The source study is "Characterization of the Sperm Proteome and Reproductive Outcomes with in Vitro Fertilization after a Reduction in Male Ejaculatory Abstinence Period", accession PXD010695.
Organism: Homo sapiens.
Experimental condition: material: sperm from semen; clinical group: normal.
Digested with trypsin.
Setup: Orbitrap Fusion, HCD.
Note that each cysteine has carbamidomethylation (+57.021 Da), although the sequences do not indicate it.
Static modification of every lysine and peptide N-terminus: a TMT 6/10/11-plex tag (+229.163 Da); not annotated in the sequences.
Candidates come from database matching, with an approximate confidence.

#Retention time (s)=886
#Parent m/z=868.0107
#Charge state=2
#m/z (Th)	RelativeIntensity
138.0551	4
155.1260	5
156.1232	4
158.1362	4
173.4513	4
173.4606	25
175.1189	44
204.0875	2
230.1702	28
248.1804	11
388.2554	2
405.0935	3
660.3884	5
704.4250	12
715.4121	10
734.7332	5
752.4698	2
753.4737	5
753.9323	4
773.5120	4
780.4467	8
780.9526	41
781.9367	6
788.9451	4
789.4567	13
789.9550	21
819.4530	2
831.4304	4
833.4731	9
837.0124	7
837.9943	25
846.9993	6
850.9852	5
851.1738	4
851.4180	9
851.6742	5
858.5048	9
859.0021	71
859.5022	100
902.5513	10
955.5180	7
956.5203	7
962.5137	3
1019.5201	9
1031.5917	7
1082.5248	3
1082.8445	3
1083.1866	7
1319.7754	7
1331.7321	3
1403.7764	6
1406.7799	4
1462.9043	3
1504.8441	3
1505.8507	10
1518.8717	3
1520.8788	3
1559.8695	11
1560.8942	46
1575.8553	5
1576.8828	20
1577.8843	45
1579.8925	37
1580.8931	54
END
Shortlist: {"WKEEKGDR": "98%"}
Error: +2.0 ppm; Cleavages seen: 5 of 7; Taxon: Homo sapiens; Observed mass: 1734.007 Da; Order not fixed by the main ion series: K5-D7
Peaks accounted for: {"175.1189": "y1", "230.1702": "whole tag", "388.2554": "a1", "660.3884": "y7++", "704.4250": "y4", "773.5120": "b2", "780.9526": "b7++", "833.4731": "y5", "859.0021": "p-H2O++", "859.5022": "p-NH3++", "902.5513": "b3", "962.5137": "y6", "1031.5917": "b4", "1319.7754": "y7", "1560.8942": "b7"}